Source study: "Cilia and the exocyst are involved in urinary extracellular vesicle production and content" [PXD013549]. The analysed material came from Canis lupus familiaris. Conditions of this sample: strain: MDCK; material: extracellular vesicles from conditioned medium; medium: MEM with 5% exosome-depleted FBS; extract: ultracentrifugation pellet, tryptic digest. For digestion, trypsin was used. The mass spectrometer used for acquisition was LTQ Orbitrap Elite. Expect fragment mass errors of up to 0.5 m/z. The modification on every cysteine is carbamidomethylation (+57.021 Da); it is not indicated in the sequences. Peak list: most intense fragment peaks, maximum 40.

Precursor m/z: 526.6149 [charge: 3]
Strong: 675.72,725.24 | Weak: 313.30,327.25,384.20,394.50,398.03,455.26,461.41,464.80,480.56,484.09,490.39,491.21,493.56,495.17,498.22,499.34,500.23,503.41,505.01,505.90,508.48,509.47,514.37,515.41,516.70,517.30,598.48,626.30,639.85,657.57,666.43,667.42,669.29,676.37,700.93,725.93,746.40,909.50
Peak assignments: 503.41 is y4, 746.40 is y6, 909.50 is y7, 455.26 is y7++, 626.30 is y11++, 675.72 is y12++, 725.24 is y13++, 327.25 is b3, 384.20 is b4, 669.29 is b7
Match: KVVGDVAYNEAKER
Conf.: 99%
Mods: none | Chemical formula: C68H112N20O23 | Theoretical neutral mass: 1576.8209 Da | Mass error: +1.2 ppm | Bonds covered: 7 of 13 | Protein match: C-1-tetrahydrofolate synthase, cytoplasmic (MTHFD1, A0A8C0QKM5) | Protein's organism: Canis lupus | Precursor neutral mass: 1576.823 Da | Order not fixed by the main ion series: D5-A7, N9-E10, A11-R14